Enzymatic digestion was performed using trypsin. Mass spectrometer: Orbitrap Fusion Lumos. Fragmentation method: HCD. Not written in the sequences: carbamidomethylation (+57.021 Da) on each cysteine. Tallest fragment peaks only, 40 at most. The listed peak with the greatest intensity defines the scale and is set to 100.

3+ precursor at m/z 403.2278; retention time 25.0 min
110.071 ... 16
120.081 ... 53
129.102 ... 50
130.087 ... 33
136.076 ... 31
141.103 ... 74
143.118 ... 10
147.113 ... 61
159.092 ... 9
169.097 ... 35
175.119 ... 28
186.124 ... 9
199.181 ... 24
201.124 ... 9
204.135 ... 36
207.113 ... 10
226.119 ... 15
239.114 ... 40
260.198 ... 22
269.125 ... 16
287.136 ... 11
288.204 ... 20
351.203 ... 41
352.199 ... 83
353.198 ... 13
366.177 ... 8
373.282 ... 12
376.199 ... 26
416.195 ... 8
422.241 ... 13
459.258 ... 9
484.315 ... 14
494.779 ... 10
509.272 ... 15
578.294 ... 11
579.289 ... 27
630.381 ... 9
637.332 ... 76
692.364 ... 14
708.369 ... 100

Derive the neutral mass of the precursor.
1206.662 Da [(m/z − 1.00728) × 3].

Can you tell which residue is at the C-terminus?
That is lysine (K).

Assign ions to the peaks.
ion	m/z
b(3)	352.199
y(1)	147.113
y(1)-H2O	129.102
b(2)	239.114
y(1)-NH3	130.087
y(2)	260.198
H immonium	110.071
y(4)-NH3	484.315
y(3)	373.282
b(5)	578.294
y(5)	630.381

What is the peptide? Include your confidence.
1) THLPEEQLLK [0.99]

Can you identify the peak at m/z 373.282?
m/z 373.282 is due to y(3), that is, the last 3 residues (LLK), charge 1+.

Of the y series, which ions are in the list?
y1, y2, y3 and y5.